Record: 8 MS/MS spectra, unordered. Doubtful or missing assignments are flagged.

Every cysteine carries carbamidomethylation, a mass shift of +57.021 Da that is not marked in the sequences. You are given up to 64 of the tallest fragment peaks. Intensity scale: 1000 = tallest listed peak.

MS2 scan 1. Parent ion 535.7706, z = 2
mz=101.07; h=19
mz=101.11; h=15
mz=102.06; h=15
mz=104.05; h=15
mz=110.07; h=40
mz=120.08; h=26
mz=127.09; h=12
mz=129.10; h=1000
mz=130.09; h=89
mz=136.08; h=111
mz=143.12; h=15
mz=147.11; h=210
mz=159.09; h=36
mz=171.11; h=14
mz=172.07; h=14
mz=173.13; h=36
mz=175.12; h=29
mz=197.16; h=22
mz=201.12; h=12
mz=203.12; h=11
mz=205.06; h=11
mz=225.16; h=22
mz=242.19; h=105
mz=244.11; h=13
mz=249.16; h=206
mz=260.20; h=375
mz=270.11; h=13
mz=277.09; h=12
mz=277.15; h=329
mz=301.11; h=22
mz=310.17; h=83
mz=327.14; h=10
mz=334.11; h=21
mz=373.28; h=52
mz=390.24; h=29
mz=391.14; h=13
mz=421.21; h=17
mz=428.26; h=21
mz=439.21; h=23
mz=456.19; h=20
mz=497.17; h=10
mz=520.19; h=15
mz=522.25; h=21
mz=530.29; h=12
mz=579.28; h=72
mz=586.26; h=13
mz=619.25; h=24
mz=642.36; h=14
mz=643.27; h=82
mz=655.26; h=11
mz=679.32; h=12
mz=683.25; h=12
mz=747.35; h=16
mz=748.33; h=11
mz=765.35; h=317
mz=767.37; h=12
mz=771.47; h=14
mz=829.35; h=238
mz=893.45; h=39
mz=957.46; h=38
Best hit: LKWGM[Oxidation]EYK - 0.99
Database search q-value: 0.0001
Protein match: Small nuclear ribonucleoprotein F (SNRPF, P62306)
Assigned peaks: {"147.11": "y1", "310.17": "y2", "439.21": "y3", "586.26": "y4", "643.27": "y5", "829.35": "y6", "957.46": "y7", "242.19": "b2", "428.26": "b3", "129.10": "y1-H2O", "130.09": "y1-NH3", "421.21": "y3-H2O", "522.25": "y4-CH4SO", "579.28": "y5-CH4SO", "765.35": "y6-CH4SO", "893.45": "y7-CH4SO", "225.16": "b2-NH3", "334.11": "internal GM[Oxidation]E", "391.14": "internal WGM[Oxidation]", "497.17": "internal GM[Oxidation]EY", "520.19": "internal WGM[Oxidation]E", "101.11": "imm. K", "102.06": "imm. E", "104.05": "imm. M", "136.08": "imm. Y", "159.09": "imm. W"}

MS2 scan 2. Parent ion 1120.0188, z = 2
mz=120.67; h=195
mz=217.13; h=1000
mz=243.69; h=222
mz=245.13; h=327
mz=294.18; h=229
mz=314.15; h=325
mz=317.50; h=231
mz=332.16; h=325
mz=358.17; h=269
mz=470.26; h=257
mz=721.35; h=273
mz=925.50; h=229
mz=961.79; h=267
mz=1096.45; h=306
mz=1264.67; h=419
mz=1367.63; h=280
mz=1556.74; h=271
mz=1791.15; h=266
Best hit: ITPFSYYTGIMEDIMNSEK - 0.60
Assigned peaks: {"721.35": "y6", "1096.45": "y9", "1367.63": "y12", "294.18": "b3-H2O"}

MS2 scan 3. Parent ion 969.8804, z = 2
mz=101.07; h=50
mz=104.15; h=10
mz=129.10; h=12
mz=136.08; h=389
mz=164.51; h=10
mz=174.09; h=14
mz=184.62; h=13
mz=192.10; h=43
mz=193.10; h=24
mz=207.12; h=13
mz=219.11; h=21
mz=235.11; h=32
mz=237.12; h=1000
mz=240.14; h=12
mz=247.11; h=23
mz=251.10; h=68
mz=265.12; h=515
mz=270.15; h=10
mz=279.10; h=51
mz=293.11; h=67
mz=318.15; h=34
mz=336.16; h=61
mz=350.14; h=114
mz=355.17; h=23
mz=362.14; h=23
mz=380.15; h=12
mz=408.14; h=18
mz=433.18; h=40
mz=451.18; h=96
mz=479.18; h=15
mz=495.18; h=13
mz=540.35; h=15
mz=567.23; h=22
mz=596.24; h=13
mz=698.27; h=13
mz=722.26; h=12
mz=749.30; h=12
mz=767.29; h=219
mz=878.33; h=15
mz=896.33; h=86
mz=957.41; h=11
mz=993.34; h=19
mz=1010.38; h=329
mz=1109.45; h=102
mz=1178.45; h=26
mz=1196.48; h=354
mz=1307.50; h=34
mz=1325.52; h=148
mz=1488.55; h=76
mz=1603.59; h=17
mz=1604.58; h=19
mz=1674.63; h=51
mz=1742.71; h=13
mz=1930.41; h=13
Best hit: ESPLM[Oxidation]SM[Oxidation]DSWFSCDSK - 0.60
Assigned peaks: {"596.24": "y5", "1010.38": "b9", "1196.48": "b10", "129.10": "y1-H2O", "1178.45": "b10-H2O", "1325.52": "b11-H2O"}

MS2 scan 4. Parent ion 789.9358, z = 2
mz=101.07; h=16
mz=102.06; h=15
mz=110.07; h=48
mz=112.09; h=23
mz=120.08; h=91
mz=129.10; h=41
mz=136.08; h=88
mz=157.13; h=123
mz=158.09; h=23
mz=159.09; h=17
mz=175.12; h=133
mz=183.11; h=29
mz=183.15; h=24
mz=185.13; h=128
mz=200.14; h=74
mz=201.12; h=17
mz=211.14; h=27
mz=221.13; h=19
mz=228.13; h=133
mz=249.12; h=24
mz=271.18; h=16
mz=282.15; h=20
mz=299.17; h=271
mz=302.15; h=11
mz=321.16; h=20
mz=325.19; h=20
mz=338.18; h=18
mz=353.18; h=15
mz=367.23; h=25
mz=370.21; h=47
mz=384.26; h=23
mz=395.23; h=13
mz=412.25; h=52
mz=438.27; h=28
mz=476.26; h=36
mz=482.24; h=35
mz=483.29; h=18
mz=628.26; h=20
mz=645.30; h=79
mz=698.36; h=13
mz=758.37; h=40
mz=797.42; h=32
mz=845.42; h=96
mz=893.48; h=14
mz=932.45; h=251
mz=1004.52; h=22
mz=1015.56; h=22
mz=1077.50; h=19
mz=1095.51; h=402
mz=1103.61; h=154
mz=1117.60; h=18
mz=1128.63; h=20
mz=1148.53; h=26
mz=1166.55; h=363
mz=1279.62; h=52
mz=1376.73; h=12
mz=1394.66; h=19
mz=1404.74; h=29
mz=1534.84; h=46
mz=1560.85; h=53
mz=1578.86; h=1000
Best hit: FTARPLVETIFER - 0.90
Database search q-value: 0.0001
Protein match: Kinesin-like protein KIF2A (KIF2A, O00139)
Assigned peaks: {"175.12": "y1", "893.48": "y7", "1103.61": "y9", "249.12": "b2", "476.26": "b4", "1015.56": "b9", "1128.63": "b10", "1404.74": "b12", "158.09": "y1-NH3", "302.15": "b3-H2O", "221.13": "a2", "1578.86": "prec", "102.06": "imm. E", "112.09": "imm. R-NH3", "120.08": "imm. F"}

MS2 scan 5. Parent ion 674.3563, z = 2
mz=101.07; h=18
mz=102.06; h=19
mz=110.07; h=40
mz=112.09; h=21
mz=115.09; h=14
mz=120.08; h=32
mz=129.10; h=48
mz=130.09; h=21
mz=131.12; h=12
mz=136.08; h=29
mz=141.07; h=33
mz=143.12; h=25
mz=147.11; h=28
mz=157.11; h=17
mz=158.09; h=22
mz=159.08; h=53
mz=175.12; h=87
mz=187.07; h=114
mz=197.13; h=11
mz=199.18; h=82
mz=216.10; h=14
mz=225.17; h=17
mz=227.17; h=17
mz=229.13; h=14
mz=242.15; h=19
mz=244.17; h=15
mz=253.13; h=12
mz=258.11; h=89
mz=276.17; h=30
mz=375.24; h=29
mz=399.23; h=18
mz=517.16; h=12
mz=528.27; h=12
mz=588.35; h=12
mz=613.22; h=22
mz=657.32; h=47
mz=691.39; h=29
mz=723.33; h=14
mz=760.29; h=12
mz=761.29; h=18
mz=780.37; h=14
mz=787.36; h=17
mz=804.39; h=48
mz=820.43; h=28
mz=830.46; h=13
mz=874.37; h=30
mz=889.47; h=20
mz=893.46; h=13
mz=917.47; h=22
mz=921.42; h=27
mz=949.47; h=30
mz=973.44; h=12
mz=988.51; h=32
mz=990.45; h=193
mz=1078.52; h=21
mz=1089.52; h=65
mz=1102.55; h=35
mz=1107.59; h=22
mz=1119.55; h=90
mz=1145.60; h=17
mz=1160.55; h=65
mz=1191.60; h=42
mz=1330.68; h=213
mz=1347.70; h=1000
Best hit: RLEEEFLANAR - 0.99
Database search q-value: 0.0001
Protein match: GAS2-like protein 1 (GAS2L1, Q99501)
Assigned peaks: {"175.12": "y1", "691.39": "y6", "820.43": "y7", "949.47": "y8", "1078.52": "y9", "1191.60": "y10", "399.23": "b3", "528.27": "b4", "657.32": "b5", "804.39": "b6", "917.47": "b7", "988.51": "b8", "1102.55": "b9", "157.11": "y1-H2O", "158.09": "y1-NH3", "229.13": "y2-NH3", "787.36": "b6-NH3", "889.47": "a7", "1347.70": "prec", "102.06": "imm. E", "112.09": "imm. R-NH3", "120.08": "imm. F"}

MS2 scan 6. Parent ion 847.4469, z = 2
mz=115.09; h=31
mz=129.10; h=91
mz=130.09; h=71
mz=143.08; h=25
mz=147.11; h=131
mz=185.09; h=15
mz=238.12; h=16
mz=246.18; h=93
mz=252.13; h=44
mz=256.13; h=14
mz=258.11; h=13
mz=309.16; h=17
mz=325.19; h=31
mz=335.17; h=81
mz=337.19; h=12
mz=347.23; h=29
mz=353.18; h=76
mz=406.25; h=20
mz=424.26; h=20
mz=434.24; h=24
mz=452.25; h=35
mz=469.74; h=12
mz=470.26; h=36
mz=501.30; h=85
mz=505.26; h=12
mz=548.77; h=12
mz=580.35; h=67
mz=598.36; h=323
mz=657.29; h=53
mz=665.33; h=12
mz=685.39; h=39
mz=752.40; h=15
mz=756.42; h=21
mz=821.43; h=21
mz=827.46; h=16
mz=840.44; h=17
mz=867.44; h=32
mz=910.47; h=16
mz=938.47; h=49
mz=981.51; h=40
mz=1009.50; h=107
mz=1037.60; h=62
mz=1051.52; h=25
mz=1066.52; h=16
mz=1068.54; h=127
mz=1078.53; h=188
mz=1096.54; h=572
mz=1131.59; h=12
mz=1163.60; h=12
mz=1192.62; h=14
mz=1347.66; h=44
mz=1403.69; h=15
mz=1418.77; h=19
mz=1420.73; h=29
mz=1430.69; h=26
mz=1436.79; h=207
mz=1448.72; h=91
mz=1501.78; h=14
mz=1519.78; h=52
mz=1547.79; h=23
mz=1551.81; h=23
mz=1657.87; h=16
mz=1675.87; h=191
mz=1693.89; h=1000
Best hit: AADGGERPLAASPPGTVK - 0.99
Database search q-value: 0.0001
Protein match: Protein Wiz (WIZ, O95785)
Assigned peaks: {"147.11": "y1", "246.18": "y2", "347.23": "y3", "501.30": "y5", "598.36": "y6", "685.39": "y7", "756.42": "y8", "827.46": "y9", "1037.60": "y11", "1436.79": "y15", "1551.81": "y16", "143.08": "b2", "258.11": "b3", "657.29": "b7", "867.44": "b9", "938.47": "b10", "469.74": "b10 2+", "1009.50": "b11", "505.26": "b11 2+", "1096.54": "b12", "548.77": "b12 2+", "1347.66": "b15", "1448.72": "b16", "1547.79": "b17", "129.10": "y1-H2O", "130.09": "y1-NH3", "580.35": "y6-H2O", "1418.77": "y15-H2O", "1078.53": "b12-H2O", "665.33": "b15-H2O 2+", "1430.69": "b16-H2O", "115.09": "a2", "910.47": "a10", "981.51": "a11", "1068.54": "a12", "1420.73": "a16", "1519.78": "a17", "1693.89": "prec", "185.09": "internal SP", "238.12": "internal ASP-H2O", "252.13": "internal PPG", "256.13": "internal ASP", "353.18": "internal ASPP", "452.25": "internal PPGTV"}

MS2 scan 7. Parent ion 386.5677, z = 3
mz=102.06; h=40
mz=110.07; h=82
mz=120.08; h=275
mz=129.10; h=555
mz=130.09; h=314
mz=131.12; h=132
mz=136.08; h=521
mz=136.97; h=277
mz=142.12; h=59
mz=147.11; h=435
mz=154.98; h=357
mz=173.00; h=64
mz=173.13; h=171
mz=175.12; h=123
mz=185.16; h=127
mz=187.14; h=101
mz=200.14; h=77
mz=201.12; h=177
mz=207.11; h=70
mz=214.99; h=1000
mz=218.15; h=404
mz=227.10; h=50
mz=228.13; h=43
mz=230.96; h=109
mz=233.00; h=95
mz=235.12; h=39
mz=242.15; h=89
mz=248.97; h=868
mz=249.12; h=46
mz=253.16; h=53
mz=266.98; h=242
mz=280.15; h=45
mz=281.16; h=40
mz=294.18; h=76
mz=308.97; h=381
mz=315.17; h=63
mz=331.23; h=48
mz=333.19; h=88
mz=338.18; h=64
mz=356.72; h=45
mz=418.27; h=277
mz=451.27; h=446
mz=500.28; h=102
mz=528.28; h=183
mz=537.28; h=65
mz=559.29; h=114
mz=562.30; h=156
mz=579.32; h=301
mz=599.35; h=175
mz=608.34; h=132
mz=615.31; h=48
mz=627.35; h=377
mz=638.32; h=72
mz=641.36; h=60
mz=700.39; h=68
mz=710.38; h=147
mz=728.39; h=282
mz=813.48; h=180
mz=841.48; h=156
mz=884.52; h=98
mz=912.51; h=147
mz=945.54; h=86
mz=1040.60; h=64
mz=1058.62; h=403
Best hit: VLREEISLAK - 0.99
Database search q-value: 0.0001
Protein match: Death-inducer obliterator 1 (DIDO1, Q9BTC0)
Assigned peaks: {"147.11": "y1", "218.15": "y2", "331.23": "y3", "418.27": "y4", "945.54": "y8", "1058.62": "y9", "627.35": "b5", "129.10": "y1-H2O", "130.09": "y1-NH3", "200.14": "y2-H2O", "201.12": "y2-NH3", "1040.60": "y9-H2O", "185.16": "a2", "599.35": "a5", "528.28": "internal LREE", "102.06": "imm. E"}

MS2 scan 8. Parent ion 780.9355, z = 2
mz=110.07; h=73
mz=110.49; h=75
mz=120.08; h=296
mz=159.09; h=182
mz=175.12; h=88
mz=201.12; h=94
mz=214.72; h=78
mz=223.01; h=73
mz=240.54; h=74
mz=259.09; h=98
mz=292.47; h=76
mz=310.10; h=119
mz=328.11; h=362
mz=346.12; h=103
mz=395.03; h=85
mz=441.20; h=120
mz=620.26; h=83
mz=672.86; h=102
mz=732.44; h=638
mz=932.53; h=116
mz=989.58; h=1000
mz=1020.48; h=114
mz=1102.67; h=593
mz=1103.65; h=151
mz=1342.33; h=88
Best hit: EESILGSIPLLSFR - 0.90
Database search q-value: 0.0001
Protein match: Pleckstrin homology domain-containing family A member 6 (PLEKHA6, Q9Y2H5)
Assigned peaks: {"175.12": "y1", "732.44": "y6", "989.58": "y9", "1102.67": "y10", "259.09": "b2", "346.12": "b3", "328.11": "b3-H2O", "441.20": "b4-H2O", "201.12": "internal SI", "120.08": "imm. F"}

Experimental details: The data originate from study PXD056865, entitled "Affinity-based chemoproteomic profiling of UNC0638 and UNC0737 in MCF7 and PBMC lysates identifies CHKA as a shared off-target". Species: Homo sapiens. The proteins were cleaved with trypsin. MS used: Q Exactive. Peaks come from MaxQuant's processed lists, in which most multiply charged fragments are given as 1+.